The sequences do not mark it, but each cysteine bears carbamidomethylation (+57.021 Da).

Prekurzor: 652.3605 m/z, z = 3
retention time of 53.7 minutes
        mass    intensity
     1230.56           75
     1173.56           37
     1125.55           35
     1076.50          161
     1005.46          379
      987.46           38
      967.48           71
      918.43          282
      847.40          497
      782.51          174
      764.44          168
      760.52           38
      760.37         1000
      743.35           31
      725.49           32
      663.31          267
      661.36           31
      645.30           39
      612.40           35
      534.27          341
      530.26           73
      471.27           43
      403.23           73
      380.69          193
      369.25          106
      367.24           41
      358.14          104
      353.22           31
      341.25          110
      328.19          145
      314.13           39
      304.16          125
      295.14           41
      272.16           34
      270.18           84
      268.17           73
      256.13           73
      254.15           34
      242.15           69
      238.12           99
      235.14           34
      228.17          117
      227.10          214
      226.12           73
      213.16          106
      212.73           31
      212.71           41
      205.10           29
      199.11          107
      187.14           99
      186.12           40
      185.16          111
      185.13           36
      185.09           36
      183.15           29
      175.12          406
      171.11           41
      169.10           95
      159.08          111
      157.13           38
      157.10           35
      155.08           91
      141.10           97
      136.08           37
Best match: VKIVATLGPASAAP[Oxidation]EMVER - 60%; VKIVATLGPASAAPEM[Oxidation]VER - 40%
Localization is not certain.
Marked peaks (best match): PA-CO internal 141.10, GP internal 155.08, AP[Oxidation]-CO internal 157.10, AS internal 159.08, PA internal 169.10, VA internal 171.11, y1 175.12, AP[Oxidation] internal 185.09, IV-CO internal 185.16, IV internal 213.16, GPA internal 226.12, b2 228.17, PAS-H2O internal 238.12, VAT-H2O internal 254.15, PAS internal 256.13, LGP internal 268.17, VAT internal 272.16, y2 304.16, AP[Oxidation]E internal 314.13, b3 341.25, y3 403.23, y4 534.27, b6 612.40, y5-H2O 645.30, y5 663.31, b7 725.49, b8 782.51, y7 847.40, y8 918.43, y9-H2O 987.46, y9 1005.46, y10 1076.50, y11 1173.56

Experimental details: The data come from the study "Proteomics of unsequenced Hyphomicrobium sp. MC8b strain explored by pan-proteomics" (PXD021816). The sample is from Hyphomicrobium sp. MC8b. Sample conditions: strain: MC8b; material: cells; medium: mineral minimal medium; time: exponential phase; genome: PRJEB40967. Protease for the digest: trypsin. MS/MS acquired on Q Exactive HF.